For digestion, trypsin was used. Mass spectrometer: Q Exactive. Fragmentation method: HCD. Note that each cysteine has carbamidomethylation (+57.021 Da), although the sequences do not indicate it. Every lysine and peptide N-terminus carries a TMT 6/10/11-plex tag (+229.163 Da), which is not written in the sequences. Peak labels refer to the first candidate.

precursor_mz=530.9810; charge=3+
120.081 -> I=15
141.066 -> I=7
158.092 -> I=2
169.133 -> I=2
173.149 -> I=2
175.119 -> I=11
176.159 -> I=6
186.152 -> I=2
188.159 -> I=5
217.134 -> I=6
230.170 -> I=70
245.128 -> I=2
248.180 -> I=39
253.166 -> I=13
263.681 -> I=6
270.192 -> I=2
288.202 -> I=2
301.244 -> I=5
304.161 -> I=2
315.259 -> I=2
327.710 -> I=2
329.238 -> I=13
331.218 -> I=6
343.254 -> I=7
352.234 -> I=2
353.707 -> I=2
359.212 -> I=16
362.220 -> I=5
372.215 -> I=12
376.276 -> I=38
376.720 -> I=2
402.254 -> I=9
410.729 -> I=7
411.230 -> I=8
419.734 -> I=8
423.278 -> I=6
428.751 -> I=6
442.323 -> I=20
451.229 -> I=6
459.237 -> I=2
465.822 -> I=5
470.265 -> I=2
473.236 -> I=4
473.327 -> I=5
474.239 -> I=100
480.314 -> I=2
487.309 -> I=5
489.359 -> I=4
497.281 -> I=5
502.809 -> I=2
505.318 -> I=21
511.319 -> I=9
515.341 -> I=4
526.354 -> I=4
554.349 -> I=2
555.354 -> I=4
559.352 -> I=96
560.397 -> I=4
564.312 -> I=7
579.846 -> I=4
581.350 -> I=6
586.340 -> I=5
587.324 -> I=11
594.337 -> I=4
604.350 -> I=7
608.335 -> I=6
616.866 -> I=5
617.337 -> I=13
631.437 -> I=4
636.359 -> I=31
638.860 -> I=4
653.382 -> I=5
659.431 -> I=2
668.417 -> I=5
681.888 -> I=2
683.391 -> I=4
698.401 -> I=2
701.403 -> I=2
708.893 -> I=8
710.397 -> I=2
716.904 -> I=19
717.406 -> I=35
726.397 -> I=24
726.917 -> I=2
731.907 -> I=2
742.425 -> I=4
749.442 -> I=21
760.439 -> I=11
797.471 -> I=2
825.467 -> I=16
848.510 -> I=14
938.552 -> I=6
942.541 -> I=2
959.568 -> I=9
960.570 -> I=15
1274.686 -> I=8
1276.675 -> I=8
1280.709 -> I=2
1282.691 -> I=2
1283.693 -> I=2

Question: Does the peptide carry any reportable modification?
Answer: No, there is none to report.

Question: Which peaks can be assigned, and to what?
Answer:
ion	m/z
cleaved tag	230.170
y2 2+	253.166
int. LR	270.192
a1	331.218
b1	359.212
b4 2+	372.215
y1	376.276
b2	474.239
y2-H2O	487.309
y6 2+	502.809
y2	505.318
y7 2+	559.352
b3	587.324
b8 2+	608.335
y8 2+	616.866
y3	636.359
b4-NH3	726.397
y4	749.442
b5-NH3	825.467
y5	848.510
b6-NH3	938.552

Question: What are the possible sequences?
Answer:
1) EDLRVLMEK 0.99

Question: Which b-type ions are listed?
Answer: b1, b2, b3, b4 and b8.

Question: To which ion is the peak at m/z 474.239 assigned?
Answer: m/z 474.239 = b2; the first 2 residues (ED), charge 1+.

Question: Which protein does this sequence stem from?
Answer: Protein S100-A10 (S100A10, P60903), residues 29 to 37.

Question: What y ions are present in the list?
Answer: y1, y2, y3, y4, y5, y6, y7 and y8.